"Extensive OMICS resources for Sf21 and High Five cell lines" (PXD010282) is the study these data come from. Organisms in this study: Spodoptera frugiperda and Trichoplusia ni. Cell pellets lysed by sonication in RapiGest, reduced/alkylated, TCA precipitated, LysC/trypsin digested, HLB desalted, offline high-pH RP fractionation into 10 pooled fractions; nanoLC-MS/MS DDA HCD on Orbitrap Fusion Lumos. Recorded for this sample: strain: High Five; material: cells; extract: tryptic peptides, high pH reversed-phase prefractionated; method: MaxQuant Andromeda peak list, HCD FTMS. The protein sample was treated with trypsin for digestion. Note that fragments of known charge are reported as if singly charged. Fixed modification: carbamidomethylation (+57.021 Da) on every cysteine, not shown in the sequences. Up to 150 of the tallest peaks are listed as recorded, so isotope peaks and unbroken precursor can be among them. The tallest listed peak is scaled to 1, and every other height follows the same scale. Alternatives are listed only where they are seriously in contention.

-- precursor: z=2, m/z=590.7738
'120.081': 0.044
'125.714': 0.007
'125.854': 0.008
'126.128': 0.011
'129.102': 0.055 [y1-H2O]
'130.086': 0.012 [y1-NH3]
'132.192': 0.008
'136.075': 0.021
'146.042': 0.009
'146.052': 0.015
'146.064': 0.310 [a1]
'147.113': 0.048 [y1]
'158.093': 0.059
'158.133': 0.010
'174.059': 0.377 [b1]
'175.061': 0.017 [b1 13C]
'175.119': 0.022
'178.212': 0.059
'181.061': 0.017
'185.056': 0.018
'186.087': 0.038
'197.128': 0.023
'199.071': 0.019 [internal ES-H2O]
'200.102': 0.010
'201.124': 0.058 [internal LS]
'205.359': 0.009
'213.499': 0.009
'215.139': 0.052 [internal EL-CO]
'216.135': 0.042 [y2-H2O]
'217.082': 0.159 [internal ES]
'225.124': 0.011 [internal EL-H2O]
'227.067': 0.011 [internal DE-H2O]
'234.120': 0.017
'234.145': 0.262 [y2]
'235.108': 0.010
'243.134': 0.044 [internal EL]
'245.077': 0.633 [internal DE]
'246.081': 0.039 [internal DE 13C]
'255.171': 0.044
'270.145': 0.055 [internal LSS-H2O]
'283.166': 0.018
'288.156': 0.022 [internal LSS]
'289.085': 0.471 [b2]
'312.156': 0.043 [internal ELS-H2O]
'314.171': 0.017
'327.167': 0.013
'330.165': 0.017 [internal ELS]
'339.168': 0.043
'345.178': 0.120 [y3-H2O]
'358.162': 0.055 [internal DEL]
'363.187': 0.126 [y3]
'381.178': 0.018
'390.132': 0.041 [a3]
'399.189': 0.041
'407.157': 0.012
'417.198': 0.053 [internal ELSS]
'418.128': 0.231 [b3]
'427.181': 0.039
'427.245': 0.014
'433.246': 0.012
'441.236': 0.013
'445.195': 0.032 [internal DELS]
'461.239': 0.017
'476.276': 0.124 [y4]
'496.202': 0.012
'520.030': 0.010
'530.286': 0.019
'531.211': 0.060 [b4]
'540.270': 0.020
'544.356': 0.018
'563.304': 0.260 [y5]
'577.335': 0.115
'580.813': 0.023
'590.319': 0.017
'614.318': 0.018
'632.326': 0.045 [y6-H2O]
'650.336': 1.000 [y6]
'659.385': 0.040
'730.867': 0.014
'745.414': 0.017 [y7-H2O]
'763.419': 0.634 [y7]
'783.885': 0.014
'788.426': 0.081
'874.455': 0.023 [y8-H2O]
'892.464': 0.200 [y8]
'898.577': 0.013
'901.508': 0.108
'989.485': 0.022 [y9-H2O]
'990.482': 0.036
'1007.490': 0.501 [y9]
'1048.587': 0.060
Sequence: (+42.01)-MDELSSLESK
Posterior probability: 99%
Next best: n/a
Modifications: acetylation on the N-terminus; Backbone bonds with an ion: 9 of 9; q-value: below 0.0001; Measured neutral mass: 1179.533 Da; Order taken from the database: none